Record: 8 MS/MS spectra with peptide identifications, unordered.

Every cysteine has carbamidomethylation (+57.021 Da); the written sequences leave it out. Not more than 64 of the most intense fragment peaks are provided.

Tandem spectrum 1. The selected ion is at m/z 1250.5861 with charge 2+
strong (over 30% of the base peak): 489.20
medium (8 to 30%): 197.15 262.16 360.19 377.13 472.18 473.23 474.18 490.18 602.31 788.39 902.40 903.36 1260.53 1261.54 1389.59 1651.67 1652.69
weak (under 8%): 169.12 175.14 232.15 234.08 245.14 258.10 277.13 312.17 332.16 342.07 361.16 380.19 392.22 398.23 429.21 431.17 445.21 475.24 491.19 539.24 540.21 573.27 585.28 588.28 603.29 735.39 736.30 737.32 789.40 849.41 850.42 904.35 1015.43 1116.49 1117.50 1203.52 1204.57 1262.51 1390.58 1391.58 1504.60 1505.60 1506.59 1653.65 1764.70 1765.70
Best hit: NFDPVYLFDEGSTINWIPCGR [0.99]
Ions assigned: y_1 = 175.14, y_2 = 232.15, a_2 = 234.08, b_2-NH3 = 245.14, b_2 = 262.16, b_3-NH3 = 360.19, b_3-NH3+i = 361.16, b_3 = 377.13, y_3 = 392.22, y_4-NH3 = 472.18, b_4 = 474.18, y_4 = 489.20, y_4+i = 490.18, b_5 = 573.27, y_5-NH3 = 585.28, y_5 = 602.31, y_5+i = 603.29, b_6 = 736.30, y_6 = 788.39, y_6+i = 789.40, b_7 = 849.41, b_7+i = 850.42, y_7 = 902.40, y_7+i = 903.36, y_8 = 1015.43, y_9 = 1116.49, y_9+i = 1117.50, y_10 = 1203.52, y_10+i = 1204.57, y_11 = 1260.53, y_11+i = 1261.54, y_12 = 1389.59, y_12+i = 1390.58, y_13 = 1504.60, y_13+i = 1505.60, y_14 = 1651.67, y_14+i = 1652.69, y_15 = 1764.70, y_15+i = 1765.70

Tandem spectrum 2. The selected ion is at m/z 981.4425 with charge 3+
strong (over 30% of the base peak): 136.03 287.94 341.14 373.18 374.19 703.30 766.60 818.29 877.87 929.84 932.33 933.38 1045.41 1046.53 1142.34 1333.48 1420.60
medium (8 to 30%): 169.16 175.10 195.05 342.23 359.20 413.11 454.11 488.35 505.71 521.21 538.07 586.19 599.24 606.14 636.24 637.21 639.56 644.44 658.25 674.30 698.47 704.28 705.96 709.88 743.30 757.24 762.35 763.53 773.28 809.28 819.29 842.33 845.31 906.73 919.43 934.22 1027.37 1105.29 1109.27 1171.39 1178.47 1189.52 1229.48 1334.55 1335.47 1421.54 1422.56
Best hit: ETGVPVSEADSSSLYSGSGSINDSQDPTR [0.90]
Ions assigned: immonium Y = 136.03, y_1 = 175.10, b_3 = 287.94, y_3 = 373.18, y_5-NH3 = 599.24, y_6 = 703.30, y_6+i = 704.28, y_7 = 818.29, a_9 = 842.33, b_18^2 = 877.87, y_8 = 932.33, y_9-H2O = 1027.37, y_9 = 1045.41, y_23-H2O^2 or y_11-H2O = 1171.39, y_11 = 1189.52, y_13 = 1333.48, y_13+i = 1334.55, y_14 = 1420.60, y_14+i = 1421.54

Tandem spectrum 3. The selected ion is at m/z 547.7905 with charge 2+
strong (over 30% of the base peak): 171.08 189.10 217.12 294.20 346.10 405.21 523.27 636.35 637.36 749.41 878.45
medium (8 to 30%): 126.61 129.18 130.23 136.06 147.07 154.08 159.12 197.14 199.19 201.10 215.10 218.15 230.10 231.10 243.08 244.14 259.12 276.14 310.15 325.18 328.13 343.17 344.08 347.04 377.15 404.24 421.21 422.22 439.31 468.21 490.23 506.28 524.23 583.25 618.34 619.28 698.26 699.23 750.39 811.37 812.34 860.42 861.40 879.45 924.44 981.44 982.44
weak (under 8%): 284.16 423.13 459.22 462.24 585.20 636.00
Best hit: IGLLDDSYAK [0.90]; else SEEILTQFK [0.05]
Ions assigned (first sequence): immonium Y = 136.06, y_1 = 147.07, b_2 = 171.08, y_2-NH3 = 201.10, y_2 = 218.15, b_3 = 284.16, y_4 = 468.21, y_5 = 583.25, y_6 = 698.26, y_6+i = 699.23, y_7 = 811.37, y_7+i = 812.34, y_8 = 924.44, y_9 = 981.44, y_9+i = 982.44

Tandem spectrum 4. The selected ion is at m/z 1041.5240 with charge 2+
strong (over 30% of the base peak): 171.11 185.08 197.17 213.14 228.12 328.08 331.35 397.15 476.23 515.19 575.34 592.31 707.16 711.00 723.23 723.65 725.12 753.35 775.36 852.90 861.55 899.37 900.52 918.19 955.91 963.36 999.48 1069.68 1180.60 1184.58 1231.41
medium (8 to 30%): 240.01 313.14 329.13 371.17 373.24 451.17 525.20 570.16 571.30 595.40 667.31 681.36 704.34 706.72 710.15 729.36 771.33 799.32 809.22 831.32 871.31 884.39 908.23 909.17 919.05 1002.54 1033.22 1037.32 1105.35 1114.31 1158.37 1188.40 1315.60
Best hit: LVDFYEGQQNIAEVSEIK [0.99]
Ions assigned: a_2 = 185.08, b_2 = 213.14, b_3 = 328.08, y_3-H2O = 371.17, y_4 = 476.23, y_5 = 575.34, y_6 = 704.34, y_7 = 775.36, y_9 = 1002.54, y_12 = 1315.60

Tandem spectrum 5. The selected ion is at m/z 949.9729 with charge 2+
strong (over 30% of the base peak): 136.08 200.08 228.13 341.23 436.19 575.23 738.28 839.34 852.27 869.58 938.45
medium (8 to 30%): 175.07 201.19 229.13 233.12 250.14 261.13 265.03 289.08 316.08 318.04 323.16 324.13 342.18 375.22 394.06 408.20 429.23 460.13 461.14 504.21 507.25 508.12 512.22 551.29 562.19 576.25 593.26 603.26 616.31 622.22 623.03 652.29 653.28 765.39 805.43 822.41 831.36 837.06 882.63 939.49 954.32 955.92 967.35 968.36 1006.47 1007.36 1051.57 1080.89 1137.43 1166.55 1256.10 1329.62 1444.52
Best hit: NLINDYDLVTYAEDLK [0.99]
Ions assigned: immonium Y = 136.08, a_2 = 200.08, b_2 = 228.13, b_3-H2O = 323.16, b_3-NH3 = 324.13, b_3 = 341.23, y_3 = 375.22, y_4 = 504.21, y_5 = 575.23, y_5+i = 576.25, y_6 = 738.28, y_7-NH3 = 822.41, b_7-NH3 = 831.36, y_7 = 839.34, y_8 = 938.45, y_8+i = 939.49, y_9 = 1051.57, y_10 = 1166.55, y_11 = 1329.62, y_12 = 1444.52

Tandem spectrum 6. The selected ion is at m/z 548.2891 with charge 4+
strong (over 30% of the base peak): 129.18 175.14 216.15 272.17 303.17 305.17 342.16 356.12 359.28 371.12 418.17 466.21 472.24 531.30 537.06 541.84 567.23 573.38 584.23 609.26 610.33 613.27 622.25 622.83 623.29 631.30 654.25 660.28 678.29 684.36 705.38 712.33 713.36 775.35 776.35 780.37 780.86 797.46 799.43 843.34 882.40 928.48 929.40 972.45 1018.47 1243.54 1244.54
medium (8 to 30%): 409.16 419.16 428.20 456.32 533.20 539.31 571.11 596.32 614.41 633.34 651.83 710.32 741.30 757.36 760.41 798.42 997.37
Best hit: LKM[Oxidation]EITSKPEELDEIDRK [0.99]
Ions assigned: y_2 = 303.17, b_3-H2O = 371.12, y_3 = 418.17, y_3+i = 419.16, y_4 = 531.30, b_5-H2O or y_10-H2O^2 = 613.27, y_10^2 = 622.25, b_5 = 631.30, b_11^2 = 651.83, y_5 = 660.28, y_6 = 775.35, y_13^2 = 780.37, y_10 = 1243.54

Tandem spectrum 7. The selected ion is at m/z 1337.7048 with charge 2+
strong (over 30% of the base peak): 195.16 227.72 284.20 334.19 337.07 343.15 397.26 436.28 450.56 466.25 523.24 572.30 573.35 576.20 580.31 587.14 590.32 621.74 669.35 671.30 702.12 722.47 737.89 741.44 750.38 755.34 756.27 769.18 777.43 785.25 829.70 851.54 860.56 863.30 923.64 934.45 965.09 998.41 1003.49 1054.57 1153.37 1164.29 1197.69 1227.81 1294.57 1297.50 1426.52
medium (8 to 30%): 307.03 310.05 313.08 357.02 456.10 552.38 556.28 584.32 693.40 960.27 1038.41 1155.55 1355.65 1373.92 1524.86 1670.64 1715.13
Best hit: AVILTHSETSTGVLNDLETINGYVK [0.90]
Ions assigned: b_3 = 284.20, b_4 = 397.26, y_4 = 466.25, y_5 = 580.31, y_6 = 693.40, b_7 = 722.47, b_8 = 851.54, y_8 = 923.64, b_9-H2O = 934.45, b_12 = 1197.69

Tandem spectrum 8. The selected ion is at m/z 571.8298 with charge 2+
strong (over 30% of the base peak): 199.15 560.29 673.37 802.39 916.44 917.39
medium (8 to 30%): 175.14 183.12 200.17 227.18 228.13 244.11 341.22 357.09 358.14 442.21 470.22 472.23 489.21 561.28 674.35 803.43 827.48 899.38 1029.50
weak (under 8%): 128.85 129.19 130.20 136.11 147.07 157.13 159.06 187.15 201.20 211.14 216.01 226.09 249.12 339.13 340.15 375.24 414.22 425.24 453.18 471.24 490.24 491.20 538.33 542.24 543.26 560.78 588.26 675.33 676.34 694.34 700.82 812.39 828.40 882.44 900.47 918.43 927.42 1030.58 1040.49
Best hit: LLNEIANSLR [0.99]
Ions assigned: y_1-H2O = 157.13, y_1 = 175.14, a_2 = 199.15, b_2 = 227.18, b_3 = 341.22, y_3 = 375.24, a_4 = 442.21, b_4-NH3 = 453.18, b_4 = 470.22, y_4-NH3 = 472.23, y_4 = 489.21, y_4+i = 490.24, y_5-H2O = 542.24, y_5-NH3 = 543.26, y_5 = 560.29, y_6 = 673.37, y_6+i = 674.35, y_7 = 802.39, y_7+i = 803.43, a_8 = 827.48, y_8-NH3 = 899.38, y_8-NH3+i = 900.47, y_8 = 916.44, y_8+i = 917.39, y_9 = 1029.50, y_9+i = 1030.58

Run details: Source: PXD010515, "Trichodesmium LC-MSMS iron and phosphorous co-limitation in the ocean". Sample source (organism): Trichodesmium erythraeum IMS101. The sample: strain: IMS101. Digest: trypsin. Run on Orbitrap Fusion. Fragment m/z values are accurate only to about 0.5.